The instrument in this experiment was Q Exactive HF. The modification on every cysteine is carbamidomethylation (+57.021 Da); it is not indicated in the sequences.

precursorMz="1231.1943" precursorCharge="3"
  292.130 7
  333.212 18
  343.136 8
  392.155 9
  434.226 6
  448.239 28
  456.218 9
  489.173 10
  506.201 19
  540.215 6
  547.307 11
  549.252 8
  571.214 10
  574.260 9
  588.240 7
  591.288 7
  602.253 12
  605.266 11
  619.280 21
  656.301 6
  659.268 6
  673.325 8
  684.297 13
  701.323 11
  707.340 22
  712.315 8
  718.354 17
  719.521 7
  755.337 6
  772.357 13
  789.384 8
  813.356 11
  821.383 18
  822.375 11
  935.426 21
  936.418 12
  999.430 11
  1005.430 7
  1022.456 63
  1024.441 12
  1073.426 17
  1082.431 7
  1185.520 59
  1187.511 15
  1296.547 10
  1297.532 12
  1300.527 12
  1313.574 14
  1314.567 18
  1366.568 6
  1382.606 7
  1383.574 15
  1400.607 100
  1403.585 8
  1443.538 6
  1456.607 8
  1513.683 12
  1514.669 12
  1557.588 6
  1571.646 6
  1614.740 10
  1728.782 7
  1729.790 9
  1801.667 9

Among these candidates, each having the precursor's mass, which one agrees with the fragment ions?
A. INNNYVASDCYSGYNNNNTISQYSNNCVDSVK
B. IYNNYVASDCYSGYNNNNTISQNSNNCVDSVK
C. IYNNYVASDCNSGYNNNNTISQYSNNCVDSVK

Selected: A, INNNYVASDCYSGYNNNNTISQYSNNCVDSVK.

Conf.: confident
Interpreted peaks: 292.13 int. QY; 333.21 y3; 343.14 int. NNN; 392.16 int. NNY; 448.24 y4; 456.22 b4; 489.17 int. NCVD; 506.20 int. NNNY; 547.31 y5; 591.29 a5; 602.25 b5-NH3; 619.28 b5; 701.32 b6-NH3; 707.34 y6; 718.35 b6; 772.36 b7-NH3; 789.38 b7; 821.38 y7; 822.38 y7+i; 935.43 y8; 936.42 y8+i; 1005.43 y9-NH3; 1022.46 y9; 1185.52 y10; 1296.55 b11-H2O; 1297.53 b11-H2O+i; 1313.57 y11; 1314.57 y11+i; 1382.61 y12-H2O; 1383.57 b12-H2O; 1400.61 y12; 1513.68 y13; 1514.67 y13+i; 1614.74 y14; 1728.78 y15; 1729.79 y15+i